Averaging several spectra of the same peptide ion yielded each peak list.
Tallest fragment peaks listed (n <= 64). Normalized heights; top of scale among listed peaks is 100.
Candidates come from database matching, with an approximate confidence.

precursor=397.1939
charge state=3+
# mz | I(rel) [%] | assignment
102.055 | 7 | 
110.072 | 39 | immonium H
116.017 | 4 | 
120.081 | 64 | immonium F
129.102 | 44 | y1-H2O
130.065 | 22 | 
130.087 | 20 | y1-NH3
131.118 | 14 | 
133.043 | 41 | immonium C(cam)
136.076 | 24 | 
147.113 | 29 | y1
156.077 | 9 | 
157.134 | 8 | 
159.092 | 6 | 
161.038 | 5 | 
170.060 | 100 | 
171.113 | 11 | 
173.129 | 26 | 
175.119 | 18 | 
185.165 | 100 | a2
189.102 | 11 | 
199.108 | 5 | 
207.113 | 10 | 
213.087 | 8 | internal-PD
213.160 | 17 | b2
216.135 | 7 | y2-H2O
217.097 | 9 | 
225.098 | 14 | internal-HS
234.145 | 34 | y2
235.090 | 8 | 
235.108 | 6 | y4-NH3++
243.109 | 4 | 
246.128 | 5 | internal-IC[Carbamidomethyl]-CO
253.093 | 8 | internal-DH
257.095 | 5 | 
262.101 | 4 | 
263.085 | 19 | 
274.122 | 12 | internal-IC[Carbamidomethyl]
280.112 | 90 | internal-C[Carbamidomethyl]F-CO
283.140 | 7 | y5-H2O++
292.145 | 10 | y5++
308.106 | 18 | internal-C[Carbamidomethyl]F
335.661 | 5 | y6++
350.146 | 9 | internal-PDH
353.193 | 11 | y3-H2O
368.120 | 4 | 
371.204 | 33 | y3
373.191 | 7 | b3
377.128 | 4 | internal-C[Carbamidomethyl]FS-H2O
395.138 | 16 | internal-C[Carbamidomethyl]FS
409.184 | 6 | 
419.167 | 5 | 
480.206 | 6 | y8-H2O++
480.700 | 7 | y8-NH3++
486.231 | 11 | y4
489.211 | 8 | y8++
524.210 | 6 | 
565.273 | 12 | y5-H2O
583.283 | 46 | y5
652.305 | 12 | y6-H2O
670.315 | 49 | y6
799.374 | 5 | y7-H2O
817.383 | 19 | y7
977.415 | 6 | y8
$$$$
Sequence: VIC[Carbamidomethyl]FSPDHSK, confident, 99%
Molecular formula: C52H80N14O16S | Calculated monoisotopic mass: 1188.5597 Da | Cleavages seen: 8 of 9 | Source protein: Galactose-1-phosphate uridylyltransferase (galT, P09148) | Residues: 108-117 | Stretches of unproven order: V1-I2

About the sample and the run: The origin of the sample is Escherichia coli. Precursors were fragmented using HCD.